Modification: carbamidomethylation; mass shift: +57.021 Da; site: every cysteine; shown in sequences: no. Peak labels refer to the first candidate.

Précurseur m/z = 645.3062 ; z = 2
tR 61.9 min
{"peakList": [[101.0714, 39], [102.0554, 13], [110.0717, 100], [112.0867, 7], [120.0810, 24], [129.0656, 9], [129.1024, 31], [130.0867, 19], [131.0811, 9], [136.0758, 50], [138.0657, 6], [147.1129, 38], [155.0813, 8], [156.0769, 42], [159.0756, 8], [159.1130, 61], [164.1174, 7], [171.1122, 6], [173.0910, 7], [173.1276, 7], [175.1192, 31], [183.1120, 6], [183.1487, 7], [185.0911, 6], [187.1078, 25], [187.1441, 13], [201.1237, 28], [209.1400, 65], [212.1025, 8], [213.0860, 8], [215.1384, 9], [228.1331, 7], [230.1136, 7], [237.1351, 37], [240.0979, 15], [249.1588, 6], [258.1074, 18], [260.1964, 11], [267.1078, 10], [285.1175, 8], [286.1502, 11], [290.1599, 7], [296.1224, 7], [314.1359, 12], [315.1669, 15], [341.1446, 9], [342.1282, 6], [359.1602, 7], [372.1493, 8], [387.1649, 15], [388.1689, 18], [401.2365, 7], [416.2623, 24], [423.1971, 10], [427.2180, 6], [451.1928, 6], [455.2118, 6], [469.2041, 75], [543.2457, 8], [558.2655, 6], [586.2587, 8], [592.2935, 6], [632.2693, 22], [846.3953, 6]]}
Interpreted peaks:
156.08: y1
285.12: y2
372.15: y3
469.20: y4
632.27: y5
846.40: y7
187.11: b2
315.17: b3
138.07: y1-H2O
267.11: y2-H2O
451.19: y4-H2O
543.25: y9-H2O++
159.11: a2
296.12: int(PSE-H2O)
314.14: int(PSE)
101.07: Q immonium
102.06: E immonium
110.07: H immonium
136.08: Y immonium
Call: SVQETLYPSEH
Est. probability: 99%
Calculated mass: 1288.5935 Da | Mass error: +3.3 ppm | Intensity explained: 46% | Backbone bonds with an ion: 8 of 10 | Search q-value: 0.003 | Cleavage: one end was not made by the enzyme

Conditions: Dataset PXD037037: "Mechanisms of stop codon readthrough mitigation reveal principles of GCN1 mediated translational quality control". Organisms in this study: Caenorhabditis elegans and Homo sapiens. The protease used was trypsin. The instrument in this experiment was Q Exactive HF; ions were fragmented by HCD.